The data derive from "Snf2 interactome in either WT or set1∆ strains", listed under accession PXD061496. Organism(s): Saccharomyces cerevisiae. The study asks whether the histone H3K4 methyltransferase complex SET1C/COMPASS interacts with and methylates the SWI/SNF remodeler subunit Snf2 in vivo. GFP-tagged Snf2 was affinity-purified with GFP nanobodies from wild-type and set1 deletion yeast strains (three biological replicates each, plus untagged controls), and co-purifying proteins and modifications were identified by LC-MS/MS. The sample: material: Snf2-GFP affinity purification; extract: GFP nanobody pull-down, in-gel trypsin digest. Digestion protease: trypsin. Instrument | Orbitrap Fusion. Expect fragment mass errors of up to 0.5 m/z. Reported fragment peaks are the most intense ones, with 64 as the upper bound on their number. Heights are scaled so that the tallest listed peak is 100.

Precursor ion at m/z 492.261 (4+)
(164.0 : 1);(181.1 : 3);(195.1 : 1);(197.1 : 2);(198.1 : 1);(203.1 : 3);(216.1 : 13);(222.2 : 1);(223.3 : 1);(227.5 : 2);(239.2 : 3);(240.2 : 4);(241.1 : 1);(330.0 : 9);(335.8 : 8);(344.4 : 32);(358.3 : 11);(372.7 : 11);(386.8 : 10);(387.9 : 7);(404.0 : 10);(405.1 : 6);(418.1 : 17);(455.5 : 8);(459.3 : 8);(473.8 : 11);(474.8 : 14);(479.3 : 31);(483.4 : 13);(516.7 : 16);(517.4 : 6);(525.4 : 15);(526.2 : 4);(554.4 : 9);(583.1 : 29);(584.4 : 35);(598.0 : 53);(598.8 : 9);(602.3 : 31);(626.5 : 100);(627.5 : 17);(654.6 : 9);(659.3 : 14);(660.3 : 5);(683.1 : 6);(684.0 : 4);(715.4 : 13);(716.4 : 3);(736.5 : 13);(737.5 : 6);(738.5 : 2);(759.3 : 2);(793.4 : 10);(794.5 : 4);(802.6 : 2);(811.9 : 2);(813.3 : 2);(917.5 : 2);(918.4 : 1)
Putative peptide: SQKEEISDQKPIEH(cam)IK
P(correct): 35%
Also possible: SQKEEISDQK(cam)PIEHIK (prob. 20%); SQKEEISDQKPIE(cam)HIK (prob. 5%)
Too few site-determining ions to place the modification firmly.
Observed mass: 1965.015 Da
Marked peaks for the leading candidate: 793.4 is y6 | 525.4 is y8 2+ | 583.1 is y9 2+ | 626.5 is y10 2+ | 418.1 is y10 3+ | 683.1 is y11 2+ | 216.1 is b2 | 344.4 is b3 | 602.3 is b5 | 715.4 is b6 | 358.3 is b6 2+ | 917.5 is b8 | 459.3 is b8 2+ | 584.4 is y14 3+ or b5-H2O | 716.4 is b6 isotope | 794.5 is y6 isotope | 918.4 is b8 isotope